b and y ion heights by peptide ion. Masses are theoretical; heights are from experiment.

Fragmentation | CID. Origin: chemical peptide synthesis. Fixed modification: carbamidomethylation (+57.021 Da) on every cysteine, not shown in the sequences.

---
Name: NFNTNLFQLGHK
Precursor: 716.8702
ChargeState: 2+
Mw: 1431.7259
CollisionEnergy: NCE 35
mz: [262.119, 284.172, 341.193, 376.162, 454.277, 477.209, 478.769, 529.293, 582.336, 586.315, 591.252, 643.817, 659.849, 704.336, 729.404, 842.488, 851.405, 956.531, 979.463, 1057.579, 1092.547, 1149.569, 1171.622, 1286.628, 1318.690]
height: [26, 7, 28, 11, 40, 13, 5, 8, 40, 100, 10, 6, 53, 32, 100, 51, 9, 75, 9, 75, 18, 5, 78, 22, 1]
ann: ["b2+", "y2+", "y3+", "b3+", "y4+", "b4+", "y8++", "y9++", "y5+", "y10++", "b5+", "b11++", "y11++", "b6+", "y6+", "y7+", "b7+", "y8+", "b8+", "y9+", "b9+", "b10+", "y10+", "b11+", "y11+"]

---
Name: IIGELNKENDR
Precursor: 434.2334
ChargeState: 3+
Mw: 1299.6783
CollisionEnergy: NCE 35
mz: [175.119, 227.175, 267.119, 284.197, 290.146, 331.167, 384.734, 388.188, 404.189, 413.239, 444.730, 449.256, 506.277, 509.252, 526.324, 533.231, 537.762, 563.791, 594.304, 640.366, 661.326, 768.461, 775.369, 888.453, 897.504]
height: [1, 11, 1, 1, 1, 1, 1, 1, 1, 1, 3, 1, 1, 1, 1, 1, 100, 1, 18, 1, 1, 1, 1, 1, 1]
ann: ["y1+", "b2+", "y4++", "b3+", "y2+", "y5++", "b7++", "y6++", "y3+", "b4+", "y7++", "b8++", "b9++", "y8++", "b5+", "y4+", "y9++", "b10++", "y10++", "b6+", "y5+", "b7+", "y6+", "y7+", "b8+"]

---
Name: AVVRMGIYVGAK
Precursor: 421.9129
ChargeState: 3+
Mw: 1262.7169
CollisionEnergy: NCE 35
mz: [138.089, 147.113, 171.113, 187.624, 213.645, 218.150, 269.155, 270.181, 275.171, 279.165, 307.676, 325.697, 354.208, 364.218, 374.240, 426.282, 445.749, 495.284, 497.779, 523.794, 537.303, 547.313, 557.323, 559.313, 596.847, 614.344, 650.387, 707.409, 727.428, 838.449, 890.492]
height: [1, 1, 12, 1, 1, 1, 3, 1, 3, 1, 1, 2, 1, 6, 3, 1, 3, 2, 4, 1, 9, 100, 1, 1, 4, 2, 1, 1, 3, 1, 1]
ann: ["y3++", "y1+", "b2+", "y4++", "b4++", "y2+", "y5++", "b3+", "y3+", "b5++", "b6++", "y6++", "y7++", "b7++", "y4+", "b4+", "b8++", "b9++", "y9++", "b10++", "y5+", "y10++", "b5+", "b11++", "y11++", "b6+", "y6+", "y7+", "b7+", "y8+", "b8+"]

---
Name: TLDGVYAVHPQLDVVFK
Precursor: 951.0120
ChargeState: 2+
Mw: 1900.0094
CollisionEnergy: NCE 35
mz: [294.181, 330.166, 387.187, 393.250, 473.274, 486.256, 492.318, 527.272, 541.803, 591.301, 591.338, 607.345, 626.856, 647.843, 649.319, 705.357, 708.388, 720.356, 720.429, 754.891, 757.922, 786.433, 804.425, 819.425, 843.946, 848.488, 877.959, 900.488, 945.540, 956.484, 1053.536, 1082.599, 1181.595, 1181.668, 1252.705, 1294.679, 1409.706, 1415.768, 1508.774, 1514.837, 1571.858, 1607.843, 1686.885, 1754.911, 1799.969]
height: [6, 2, 1, 7, 1, 1, 17, 1, 2, 5, 5, 7, 8, 1, 2, 5, 24, 15, 15, 2, 4, 53, 3, 11, 9, 6, 2, 2, 7, 6, 2, 100, 42, 42, 29, 5, 20, 36, 10, 1, 1, 20, 1, 6, 1]
ann: ["y2+", "b3+", "b4+", "y3+", "y8++", "b5+", "y4+", "b10++", "y9++", "b11++", "y10++", "y5+", "y11++", "b12++", "b6+", "b13++", "y12++", "b7+", "y6+", "b14++", "y13++", "y14++", "b15++", "b8+", "y15++", "y7+", "b16++", "y16++", "y8+", "b9+", "b10+", "y9+", "b11+", "y10+", "y11+", "b12+", "b13+", "y12+", "b14+", "y13+", "y14+", "b15+", "y15+", "b16+", "y16+"]